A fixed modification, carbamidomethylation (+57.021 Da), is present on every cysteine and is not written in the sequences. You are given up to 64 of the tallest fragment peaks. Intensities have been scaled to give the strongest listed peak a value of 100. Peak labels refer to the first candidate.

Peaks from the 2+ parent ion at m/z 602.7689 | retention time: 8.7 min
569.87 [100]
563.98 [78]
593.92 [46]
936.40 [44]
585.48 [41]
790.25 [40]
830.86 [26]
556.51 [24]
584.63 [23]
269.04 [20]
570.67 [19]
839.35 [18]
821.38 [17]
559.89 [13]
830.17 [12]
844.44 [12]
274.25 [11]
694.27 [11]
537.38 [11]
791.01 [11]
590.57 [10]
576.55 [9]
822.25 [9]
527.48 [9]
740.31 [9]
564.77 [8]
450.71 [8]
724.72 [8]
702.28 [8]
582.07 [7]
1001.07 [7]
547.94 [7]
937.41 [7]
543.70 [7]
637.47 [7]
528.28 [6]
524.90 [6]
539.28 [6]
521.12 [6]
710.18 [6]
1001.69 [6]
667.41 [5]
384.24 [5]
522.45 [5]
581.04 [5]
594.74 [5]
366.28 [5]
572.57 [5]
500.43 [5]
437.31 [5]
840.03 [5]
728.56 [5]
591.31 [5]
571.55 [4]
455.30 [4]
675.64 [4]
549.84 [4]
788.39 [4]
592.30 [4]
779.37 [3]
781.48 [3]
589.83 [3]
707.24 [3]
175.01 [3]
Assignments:
563.98 → y6
821.38 → y9
936.40 → y10
537.38 → y11(2+)
269.04 → b2
384.24 → b3
710.18 → b7-H2O
593.92 → p-H2O(2+)
822.25 → y9+i
937.41 → y10+i
Peptide candidates: {"MHDGSLSGSEGK": "confident, 99%"}
Mods: none | Chemical formula: C47H77N15O20S | Monoisotopic mass: 1203.5190 Da | Precursor mass error: +3.5 ppm | Explained intensity: 29% | Observed mass: 1203.523 Da | Peptide ends: one end was not made by the enzyme | Residues whose order the peaks leave open: G4-L6, S7-K12

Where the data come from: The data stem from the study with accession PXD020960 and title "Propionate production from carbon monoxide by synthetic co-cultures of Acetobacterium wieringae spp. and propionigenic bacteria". Species listed for the study: Acetobacterium wieringae and Anaerotignum neopropionicum DSM 3847. Sample details: strain: Acetobacterium wieringae strain JM + Anaerotignum neopropionicum DSM 3847; material: cell pellet; treatment: carbon monoxide with 20 mM acetate; medium: basal medium with 1 mM formate, 0.1 g/L yeast extract, 20 mM acetate, CO/N2/CO2 (50:30:20) headspace; time: day 4; extract: SDS lysate, in-gel trypsin digest; fraction: gel slice 2. Proteins were cut into peptides with trypsin. Fragmentation by CID; spectra measured on LTQ Orbitrap. MS2 resolution: low (0.5 m/z tolerance).